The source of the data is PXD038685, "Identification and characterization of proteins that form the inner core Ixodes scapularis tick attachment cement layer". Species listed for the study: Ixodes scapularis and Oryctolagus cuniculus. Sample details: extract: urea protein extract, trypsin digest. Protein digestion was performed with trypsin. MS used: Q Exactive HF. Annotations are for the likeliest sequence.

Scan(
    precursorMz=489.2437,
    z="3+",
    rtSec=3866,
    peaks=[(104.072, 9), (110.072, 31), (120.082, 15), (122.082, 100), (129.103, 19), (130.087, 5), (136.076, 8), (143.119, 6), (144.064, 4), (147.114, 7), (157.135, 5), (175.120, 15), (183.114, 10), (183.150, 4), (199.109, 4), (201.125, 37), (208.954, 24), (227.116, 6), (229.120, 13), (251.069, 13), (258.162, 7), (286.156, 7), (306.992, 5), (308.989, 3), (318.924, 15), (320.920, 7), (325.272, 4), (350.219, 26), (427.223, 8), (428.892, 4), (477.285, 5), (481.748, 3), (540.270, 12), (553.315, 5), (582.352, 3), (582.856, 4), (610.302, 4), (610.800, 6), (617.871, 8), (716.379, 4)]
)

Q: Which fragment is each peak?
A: y2 at 227.12, y5 at 553.32, y6 at 716.38, y7^2 at 427.22, y9^2 at 540.27, b2 at 229.12, y11-H2O^2 at 610.30, y11-NH3^2 at 610.80, a2 at 201.13, immonium H at 110.07, immonium Y at 136.08

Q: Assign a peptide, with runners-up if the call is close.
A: LDGTPEHYVINHA (confidence 99%)

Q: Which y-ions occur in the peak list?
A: y2, y5, y6, y7 and y9.

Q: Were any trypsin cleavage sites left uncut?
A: There are none.

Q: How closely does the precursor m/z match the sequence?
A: The calculated m/z comes out at 489.2405, for an error of +6.5 ppm.

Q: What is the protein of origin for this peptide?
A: Putative vitellogenin-2 (A0A4D5RGL4, Ixodes scapularis), residues 223 to 235 (other genes whose proteins hold it: 4).